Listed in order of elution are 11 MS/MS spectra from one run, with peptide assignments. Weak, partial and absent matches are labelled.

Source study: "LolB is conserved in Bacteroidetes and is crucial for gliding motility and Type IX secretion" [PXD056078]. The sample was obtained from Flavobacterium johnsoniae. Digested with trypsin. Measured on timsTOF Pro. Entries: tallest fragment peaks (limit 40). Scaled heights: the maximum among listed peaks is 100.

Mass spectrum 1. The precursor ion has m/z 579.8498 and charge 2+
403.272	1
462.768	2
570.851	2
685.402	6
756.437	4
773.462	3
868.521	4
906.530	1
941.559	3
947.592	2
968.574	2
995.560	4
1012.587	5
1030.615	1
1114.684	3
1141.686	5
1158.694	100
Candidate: RINTTVAK[+57.0215]AK
Estimated probability: 40%
Not ruled out: other, probability 60%
Fragment assignments:
403.27 y(3)
462.77 b(8)-17^2+
570.85 p-18^2+
685.40 b(6)
756.44 b(7)
941.56 b(8)
995.56 b(9)-17
1012.59 b(9)
1158.69 p

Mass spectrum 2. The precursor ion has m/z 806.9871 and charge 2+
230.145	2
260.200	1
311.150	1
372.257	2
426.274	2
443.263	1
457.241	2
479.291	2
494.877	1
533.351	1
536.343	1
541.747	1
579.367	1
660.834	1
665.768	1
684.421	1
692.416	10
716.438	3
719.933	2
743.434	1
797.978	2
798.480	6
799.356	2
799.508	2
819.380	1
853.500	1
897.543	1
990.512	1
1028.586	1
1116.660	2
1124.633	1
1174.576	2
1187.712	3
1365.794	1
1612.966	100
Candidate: KTPVAVSTIK[+57.0215]AAEIK
Estimated probability: 35%
Not ruled out: other, probability 65%
Fragment assignments:
260.20 y(2)
426.27 b(4)
457.24 int(K[+57.0215]AAE)
479.29 b(5)-18
692.42 y(13)^2+
716.44 y(6)
797.98 p-18^2+
798.48 p-17^2+
897.54 b(9)
1116.66 y(10)
1187.71 y(11)
1365.79 y(13)-18
1612.97 p

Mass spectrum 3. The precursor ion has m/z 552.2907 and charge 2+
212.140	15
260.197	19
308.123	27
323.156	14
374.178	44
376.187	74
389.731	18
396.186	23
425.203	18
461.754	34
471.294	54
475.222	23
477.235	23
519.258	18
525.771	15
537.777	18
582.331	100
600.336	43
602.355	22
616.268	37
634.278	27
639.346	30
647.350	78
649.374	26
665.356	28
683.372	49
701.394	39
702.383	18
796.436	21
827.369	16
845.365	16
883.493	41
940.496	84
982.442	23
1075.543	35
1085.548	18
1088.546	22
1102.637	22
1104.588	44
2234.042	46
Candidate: none found

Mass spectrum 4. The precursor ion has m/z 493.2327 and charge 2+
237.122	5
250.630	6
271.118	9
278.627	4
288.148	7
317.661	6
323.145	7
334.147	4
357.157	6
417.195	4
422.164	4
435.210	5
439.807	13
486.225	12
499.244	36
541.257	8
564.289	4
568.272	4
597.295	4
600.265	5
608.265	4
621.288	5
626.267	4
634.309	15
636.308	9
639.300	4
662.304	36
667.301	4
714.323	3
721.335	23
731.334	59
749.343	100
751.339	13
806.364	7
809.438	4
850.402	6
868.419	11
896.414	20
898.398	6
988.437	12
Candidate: MRPNYSFA
Estimated probability: 98%
Formula: C44H64N12O12S
Intensity explained: 59%
Cleavage: one end was not made by the enzyme
Residues the ladder does not order: M1-R2, P3-N4
Fragment assignments:
237.12 y(2)
271.12 b(2)-17
288.15 b(2)
323.15 b(5)-17^2+
499.24 b(4)
634.31 a(5)
662.30 b(5)
731.33 b(6)-18
749.34 b(6)
896.41 b(7)

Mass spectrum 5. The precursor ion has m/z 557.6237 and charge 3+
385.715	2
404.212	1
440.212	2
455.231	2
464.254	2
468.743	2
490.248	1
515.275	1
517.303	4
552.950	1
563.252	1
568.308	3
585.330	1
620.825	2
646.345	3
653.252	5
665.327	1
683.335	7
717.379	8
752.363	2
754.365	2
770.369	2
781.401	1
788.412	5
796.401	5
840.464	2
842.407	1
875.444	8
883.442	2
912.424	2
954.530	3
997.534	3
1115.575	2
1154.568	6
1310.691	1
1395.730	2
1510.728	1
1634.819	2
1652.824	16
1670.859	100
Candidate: QS[-18.0106]EIKDLSAAELQEK
Estimated probability: 35%
Not ruled out: QSEIKD[-18.0106]LSAAELQEK, probability 25%; QSE[-18.0106]IKDLSAAELQEK, probability 25%; other, probability 15%
Localization is not certain.
Fragment assignments (top candidate):
404.21 y(3)
440.21 b(4)
468.74 b(9)-18^2+
517.30 y(4)
568.31 b(5)
646.35 y(5)
665.33 b(6)-18
683.34 b(6)
717.38 y(6)
754.37 b(14)-17^2+
788.41 y(7)
875.44 y(8)
883.44 b(8)
1154.57 b(11)
1395.73 b(13)
1670.86 p

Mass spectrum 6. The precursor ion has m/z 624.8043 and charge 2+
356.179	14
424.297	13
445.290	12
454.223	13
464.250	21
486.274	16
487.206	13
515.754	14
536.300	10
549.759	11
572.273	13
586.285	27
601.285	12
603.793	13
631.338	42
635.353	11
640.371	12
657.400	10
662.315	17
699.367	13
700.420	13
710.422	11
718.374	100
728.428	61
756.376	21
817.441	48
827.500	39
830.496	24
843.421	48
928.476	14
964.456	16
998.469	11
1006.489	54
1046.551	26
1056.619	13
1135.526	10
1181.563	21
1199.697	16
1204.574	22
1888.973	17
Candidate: LEYSGLVDGD[-18.0106]AK
Estimated probability: 45%
Not ruled out: LEYSGLVD[-18.0106]GDAK, probability 45%; other, probability 10%
Localization is not certain.
Fragment assignments (top candidate):
487.21 y(5)
586.29 y(6)
699.37 y(7)
756.38 y(8)
843.42 y(9)
1006.49 y(10)
1135.53 y(11)

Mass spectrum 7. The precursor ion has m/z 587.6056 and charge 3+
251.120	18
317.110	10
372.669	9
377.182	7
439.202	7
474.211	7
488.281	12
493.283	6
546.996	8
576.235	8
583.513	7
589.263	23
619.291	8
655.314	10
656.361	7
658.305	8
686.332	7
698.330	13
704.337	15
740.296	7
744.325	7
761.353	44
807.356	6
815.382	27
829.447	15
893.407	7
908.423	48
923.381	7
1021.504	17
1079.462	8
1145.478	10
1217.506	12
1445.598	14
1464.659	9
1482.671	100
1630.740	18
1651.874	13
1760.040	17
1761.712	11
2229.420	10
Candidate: MFSSTGELFGN[+0.9840]GDRNK
Estimated probability: 35%
Not ruled out: MFSSTGELFGNGDRN[+0.9840]K, probability 30%; other, probability 35%
Localization is not certain.
Fragment assignments (top candidate):
251.12 a(2)
372.67 y(7)-17^2+
686.33 y(6)-18
698.33 y(13)^2+
704.34 y(6)
740.30 b(7)
744.33 y(7)-17
761.35 y(7)
815.38 y(15)^2+
908.42 y(8)
1021.50 y(9)
1464.66 y(14)-18
1482.67 y(14)

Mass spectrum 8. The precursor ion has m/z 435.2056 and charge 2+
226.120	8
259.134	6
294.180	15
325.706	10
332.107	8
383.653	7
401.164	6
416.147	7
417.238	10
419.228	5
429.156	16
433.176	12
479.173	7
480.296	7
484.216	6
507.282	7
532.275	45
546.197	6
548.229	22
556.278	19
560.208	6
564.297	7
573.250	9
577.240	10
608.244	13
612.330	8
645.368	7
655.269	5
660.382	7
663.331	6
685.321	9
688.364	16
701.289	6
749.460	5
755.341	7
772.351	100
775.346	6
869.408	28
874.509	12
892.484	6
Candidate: PSEDFFK
Estimated probability: 98%
Formula: C41H56N8O13
Intensity explained: 40%
Cleavage: one end was not made by the enzyme
Residues the ladder does not order: F6-K7
Fragment assignments:
294.18 y(2)
332.11 int(SED)
401.16 a(4)
429.16 b(4)
556.28 y(4)
685.32 y(5)
772.35 y(6)
869.41 p

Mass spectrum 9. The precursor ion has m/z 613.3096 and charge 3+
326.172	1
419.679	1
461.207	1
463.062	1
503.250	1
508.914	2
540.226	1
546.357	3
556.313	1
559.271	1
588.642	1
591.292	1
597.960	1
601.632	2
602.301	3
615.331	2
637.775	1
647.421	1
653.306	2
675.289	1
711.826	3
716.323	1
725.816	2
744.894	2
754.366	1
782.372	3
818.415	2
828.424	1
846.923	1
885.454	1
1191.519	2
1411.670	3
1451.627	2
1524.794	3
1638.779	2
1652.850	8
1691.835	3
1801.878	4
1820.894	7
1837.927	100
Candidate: no reliable match

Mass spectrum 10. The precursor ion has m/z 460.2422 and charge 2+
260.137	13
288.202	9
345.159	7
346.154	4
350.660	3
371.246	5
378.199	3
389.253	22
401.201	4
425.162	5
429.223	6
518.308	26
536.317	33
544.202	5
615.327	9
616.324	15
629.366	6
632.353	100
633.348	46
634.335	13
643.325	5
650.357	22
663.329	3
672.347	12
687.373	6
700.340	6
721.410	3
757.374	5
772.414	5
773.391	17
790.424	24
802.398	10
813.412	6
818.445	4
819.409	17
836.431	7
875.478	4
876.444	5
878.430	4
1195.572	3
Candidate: unknown

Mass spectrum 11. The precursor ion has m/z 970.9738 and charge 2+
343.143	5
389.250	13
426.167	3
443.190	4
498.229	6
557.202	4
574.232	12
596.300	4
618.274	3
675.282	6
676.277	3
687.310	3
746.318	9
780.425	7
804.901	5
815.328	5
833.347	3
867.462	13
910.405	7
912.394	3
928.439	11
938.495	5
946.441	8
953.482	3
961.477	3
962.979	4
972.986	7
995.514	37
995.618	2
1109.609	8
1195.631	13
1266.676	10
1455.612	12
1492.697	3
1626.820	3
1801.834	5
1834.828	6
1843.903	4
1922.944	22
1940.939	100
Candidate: GDAAQMTASLGASYEVLTR
Estimated probability: 99%
Formula: C81H133N23O30S
Intensity explained: 68%
Cleavage: one end was not made by the enzyme
Residues the ladder does not order: G1-A4, Y14-V16, L17-R19
Fragment assignments:
389.25 y(3)
426.17 b(5)-17
443.19 b(5)
557.20 b(6)-17
574.23 b(6)
675.28 b(7)
746.32 b(8)
780.43 y(6)
804.90 y(15)-18^2+
815.33 b(9)-18
833.35 b(9)
867.46 y(7)
938.50 y(8)
946.44 b(10)
995.51 y(9)
1195.63 y(11)
1266.68 y(12)
1626.82 y(15)
1940.94 p